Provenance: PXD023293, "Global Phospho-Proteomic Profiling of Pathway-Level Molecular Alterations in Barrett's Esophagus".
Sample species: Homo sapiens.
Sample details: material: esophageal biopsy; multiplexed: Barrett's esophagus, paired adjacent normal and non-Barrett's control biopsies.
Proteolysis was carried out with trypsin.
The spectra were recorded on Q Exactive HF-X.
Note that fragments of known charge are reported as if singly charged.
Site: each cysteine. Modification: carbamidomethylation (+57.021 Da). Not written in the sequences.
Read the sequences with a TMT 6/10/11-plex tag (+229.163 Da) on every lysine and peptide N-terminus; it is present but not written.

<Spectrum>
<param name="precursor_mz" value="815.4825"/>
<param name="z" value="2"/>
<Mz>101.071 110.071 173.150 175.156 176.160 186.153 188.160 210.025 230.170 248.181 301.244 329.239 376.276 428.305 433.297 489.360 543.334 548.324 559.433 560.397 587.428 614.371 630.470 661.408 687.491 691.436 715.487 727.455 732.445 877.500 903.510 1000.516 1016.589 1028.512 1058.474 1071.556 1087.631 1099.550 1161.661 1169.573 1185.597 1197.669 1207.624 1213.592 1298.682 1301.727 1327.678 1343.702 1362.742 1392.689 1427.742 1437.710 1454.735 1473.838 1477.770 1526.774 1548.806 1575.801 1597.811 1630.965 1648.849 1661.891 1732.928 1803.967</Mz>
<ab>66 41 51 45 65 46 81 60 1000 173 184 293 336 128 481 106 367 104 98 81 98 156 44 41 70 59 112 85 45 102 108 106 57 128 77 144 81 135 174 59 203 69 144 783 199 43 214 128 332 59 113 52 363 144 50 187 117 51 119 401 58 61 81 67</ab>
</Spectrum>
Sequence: VVDALGNAIDGK
Probability correct: 99%
Mods: only the fixed ones; Calculated mass: 1628.9503 Da; Taxon: Homo sapiens; Measured neutral mass: 1628.950 Da; Order not shown by the fragments: G6-N7
Peak annotations: 230.170 (intact tag) | 433.297 (y2) | 543.334 (b3) | 376.276 (y1) | 329.239 (b1) | 301.244 (a1) | 614.371 (b4) | 428.305 (b2) | 903.510 (y7) | 548.324 (y3) | 727.455 (b5) | 1087.631 (y9) | 1197.669 (b10) | 1016.589 (y8) | 732.445 (y5) | 1301.727 (y11) | 661.408 (y4)